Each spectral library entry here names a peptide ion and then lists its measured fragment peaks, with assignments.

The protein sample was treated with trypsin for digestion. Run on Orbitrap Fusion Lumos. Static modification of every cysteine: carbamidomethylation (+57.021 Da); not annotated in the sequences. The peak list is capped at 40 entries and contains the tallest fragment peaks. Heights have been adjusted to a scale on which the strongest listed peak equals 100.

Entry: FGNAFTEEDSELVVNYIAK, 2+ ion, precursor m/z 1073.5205
120.0806 : 64 [imm F]
129.1018 : 11 [y1-H2O]
147.1126 : 13 [y1]
172.0709 : 13 [GN internal]
186.0874 : 12 [NA internal]
205.0967 : 23 [b2]
214.1188 : 12 [VN internal]
218.1494 : 37 [y2]
243.1086 : 27 [GNA internal]
250.1176 : 13 [NY-CO internal]
271.1058 : 11
278.1132 : 19 [NY internal]
319.1391 : 100 [b3]
331.2332 : 27 [y3]
345.1549 : 52
362.1818 : 33 [a4]
373.1492 : 15 [b4-NH3]
377.1797 : 27 [VNY internal]
390.1765 : 41 [b4]
391.1931 : 23
421.1848 : 26
446.1983 : 16
492.2234 : 54
494.2954 : 31 [y4]
509.2531 : 12 [a5]
537.2416 : 11 [b5]
591.3102 : 11 [y5-NH3]
608.3393 : 67 [y5]
691.2379 : 11
703.2813 : 12
707.4081 : 63 [y6]
804.3250 : 11
806.4791 : 25 [y7]
885.3850 : 12
919.5599 : 18 [y8]
1135.6213 : 11
1250.6670 : 11 [y11]
1379.7001 : 16 [y12]
1509.7159 : 10
1609.7856 : 25 [y14]
Estimated confidence: 99%

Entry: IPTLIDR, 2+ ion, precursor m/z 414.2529
110.0704 : 3
112.1110 : 3
116.0695 : 2
120.0797 : 4
129.1012 : 3
130.0849 : 3
147.1114 : 2
156.0765 : 2
158.0916 : 2 [y1-NH3]
171.1124 : 15 [PT-CO internal]
175.1185 : 27 [y1]
177.1022 : 2
181.0967 : 6 [PT-H2O internal]
183.1115 : 2
183.1483 : 8 [a2]
187.1429 : 4 [TL-CO internal]
199.1072 : 13 [PT internal]
201.1223 : 2
211.1427 : 5 [b2]
215.1377 : 4 [TL internal]
225.1949 : 4
246.1243 : 2
273.1180 : 4 [y2-NH3]
290.1457 : 5 [y2]
294.1808 : 5 [b3-H2O]
312.1895 : 3 [b3]
350.1811 : 4
386.2016 : 3 [y3-NH3]
403.2287 : 21 [y3]
516.3126 : 47 [y4]
573.3334 : 2
599.3521 : 3 [y5-H2O]
600.3323 : 2 [y5-NH3]
617.3597 : 100 [y5]
627.3436 : 13
696.4044 : 4 [y6-H2O]
697.3929 : 3 [y6-NH3]
714.4135 : 92 [y6]
714.5591 : 2
782.4838 : 2
Estimated confidence: 99%

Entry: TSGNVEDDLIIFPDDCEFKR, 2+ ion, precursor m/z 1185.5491
175.1188 : 18 [y1]
189.0868 : 6 [b2]
259.1035 : 6 [SGN internal]
344.1447 : 6 [VED internal]
358.1716 : 6 [SGNV internal]
360.1520 : 15 [b4]
414.1983 : 7
424.1825 : 5
431.2244 : 7 [a5]
442.1932 : 10 [b5-NH3]
450.2817 : 10 [y3]
459.2217 : 16 [b5]
588.2640 : 5 [b6]
617.1873 : 5 [PDDCE internal]
739.3550 : 51 [y5]
764.2529 : 9 [PDDCEF internal]
783.2763 : 5
800.2961 : 11
818.3168 : 12 [b8]
837.3631 : 6 [y6-NH3]
854.3815 : 46 [y6]
886.3832 : 5
892.3434 : 6
896.3657 : 7
913.3861 : 6 [b9-H2O]
914.3783 : 10 [b9-NH3]
931.3984 : 13 [b9]
969.4109 : 8 [y7]
1026.4655 : 5 [b10-H2O]
1044.4854 : 5 [b10]
1049.4374 : 9 [y8-NH3]
1066.4602 : 100 [y8]
1196.5110 : 10 [y9-NH3]
1213.5289 : 97 [y9]
1326.6116 : 87 [y10]
1439.6967 : 37 [y11]
1552.7789 : 14 [y12]
1667.8047 : 8 [y13]
1782.8384 : 6 [y14]
1911.8639 : 6 [y15]
Estimated confidence: 99%

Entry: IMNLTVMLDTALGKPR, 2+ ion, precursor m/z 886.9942
120.0803 : 47
136.0745 : 17
169.1333 : 20
178.2118 : 18
185.1644 : 100
213.1582 : 63
215.1379 : 20 [LT internal]
217.1357 : 23 [a2]
245.0763 : 35
245.1304 : 31 [b2]
246.0896 : 18 [MN internal]
261.1594 : 26
272.1722 : 25 [y2]
294.1479 : 21
299.1719 : 27
329.1806 : 19 [NLT internal]
358.1612 : 34
359.1732 : 65 [b3]
375.2008 : 68
382.2083 : 17
418.2435 : 23
424.2589 : 18
441.2151 : 23
446.2393 : 77
457.2259 : 22
457.2908 : 20 [y4]
514.3024 : 23
531.3269 : 24
554.2996 : 18
555.2994 : 19 [b5-H2O]
556.2980 : 19
642.3604 : 25 [y12-H2O^2]
742.4559 : 32 [y7]
857.4828 : 69 [y8]
970.5663 : 61 [y9]
1101.6106 : 71 [y10]
1152.5773 : 19
1153.5957 : 22
1200.6683 : 75 [y11]
1301.7238 : 91 [y12]
Estimated confidence: 99%